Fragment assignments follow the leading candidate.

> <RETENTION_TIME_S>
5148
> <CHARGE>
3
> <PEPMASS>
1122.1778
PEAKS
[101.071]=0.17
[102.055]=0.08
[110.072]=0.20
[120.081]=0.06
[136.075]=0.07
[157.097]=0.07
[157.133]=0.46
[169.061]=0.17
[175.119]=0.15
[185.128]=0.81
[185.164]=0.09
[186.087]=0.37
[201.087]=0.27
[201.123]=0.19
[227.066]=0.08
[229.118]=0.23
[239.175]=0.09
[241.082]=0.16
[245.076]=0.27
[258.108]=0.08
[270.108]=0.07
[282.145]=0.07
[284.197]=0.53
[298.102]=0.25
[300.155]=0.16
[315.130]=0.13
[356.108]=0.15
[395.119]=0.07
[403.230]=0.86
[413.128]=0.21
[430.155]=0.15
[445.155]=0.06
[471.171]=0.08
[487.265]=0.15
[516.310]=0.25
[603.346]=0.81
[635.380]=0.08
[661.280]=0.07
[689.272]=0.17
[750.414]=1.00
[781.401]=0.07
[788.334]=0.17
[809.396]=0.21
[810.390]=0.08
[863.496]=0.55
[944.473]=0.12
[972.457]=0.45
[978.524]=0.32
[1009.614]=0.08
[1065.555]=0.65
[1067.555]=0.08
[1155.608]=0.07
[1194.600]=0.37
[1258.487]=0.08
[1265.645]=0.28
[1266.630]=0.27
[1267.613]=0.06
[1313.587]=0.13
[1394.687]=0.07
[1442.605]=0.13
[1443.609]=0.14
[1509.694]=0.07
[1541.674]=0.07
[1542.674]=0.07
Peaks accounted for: y3 (403.230) | y4 (516.310) | y5 (603.346) | y6 (750.414) | y7 (863.496) | y8 (978.524) | y9 (1065.555) | y10 (1194.600) | y11 (1265.645) | y12 (1394.687) | y13 (1509.694) | b2 (185.128) | b3 (284.197) | b7 (809.396) | b8 (972.457) | b11 (1313.587) | b12 (1442.605) | b13 (1541.674) | y2-H2O (229.118) | a2 (157.133) | a7 (781.401) | int VG (157.097) | int GQ (186.087) | int EA (201.087) | int SI (201.123) | int ED-H2O (227.066) | int ED (245.076) | int QE (258.108) | int GQE (315.130) | int GQED (430.155) | int EDEA (445.155) | int PEDE (471.171) | imm(Q) (101.071) | imm(E) (102.055) | imm(H) (110.072) | imm(F) (120.081) | imm(Y) (136.075) | b12 M+1 (1443.609) | b13 M+1 (1542.674)
Proposed peptide: ALVLDC(cam)HYPEDEVGQEDEAESDIFSIREV (0.99)
PTMs: carbamidomethylation on C6
Formula: C144H218N36O55S
Calculated monoisotopic mass: 3363.5089 Da
Error: +0.8 ppm
Cleavages seen: 18 of 28
Protein's organism: Homo sapiens
Observed mass: 3363.512 Da
Stretches of unproven order: A1-L2, L4-H7, P9-D11, G14-E16, R27-V29

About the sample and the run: In terms of species, the sample is from Homo sapiens. The sample: material: primary macrophages; treatment: influenza A virus infection (H3N2 Udorn); time: 6 h; extract: phosphopeptide enrichment (iron affinity); method: Q Exactive positive DDA top10 HCD, 110 min gradient. Frag. method: HCD.